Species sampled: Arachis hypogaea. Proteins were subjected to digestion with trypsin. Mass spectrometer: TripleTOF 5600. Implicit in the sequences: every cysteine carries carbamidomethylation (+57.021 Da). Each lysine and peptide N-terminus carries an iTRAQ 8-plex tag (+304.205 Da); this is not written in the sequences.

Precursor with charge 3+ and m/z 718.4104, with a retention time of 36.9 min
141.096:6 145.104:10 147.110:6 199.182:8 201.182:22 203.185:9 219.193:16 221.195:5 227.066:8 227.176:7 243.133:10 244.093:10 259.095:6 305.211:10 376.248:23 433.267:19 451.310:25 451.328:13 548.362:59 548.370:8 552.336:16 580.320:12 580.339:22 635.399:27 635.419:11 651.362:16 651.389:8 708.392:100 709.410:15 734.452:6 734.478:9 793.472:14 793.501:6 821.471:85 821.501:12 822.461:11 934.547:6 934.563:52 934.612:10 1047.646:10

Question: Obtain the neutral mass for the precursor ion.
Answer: Computed: 2152.209 Da. Method: (m/z − 1.00728) × 3.

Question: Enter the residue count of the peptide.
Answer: It contains 15 residues.

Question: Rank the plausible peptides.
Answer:
1. AGFAGILLEDQVSPK, high, 99%

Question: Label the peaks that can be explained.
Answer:
451.310  y1+
548.370  y2+
635.399  y3+
734.478  y4+
376.248  b1+
433.267  b2+
580.339  b3+
651.389  b4+
708.392  b5+
821.471  b6+
934.563  b7+
1047.646  b8+
552.336  a3+
227.176  internal IL
243.133  internal LE
244.093  internal DQ
305.211  whole tag

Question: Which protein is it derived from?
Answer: Uncharacterized protein (Ahy_A04g017068, A0A445D9V5), residues 187 to 201.

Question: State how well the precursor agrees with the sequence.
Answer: Theory gives m/z 718.4191; the error is then -12.0 ppm.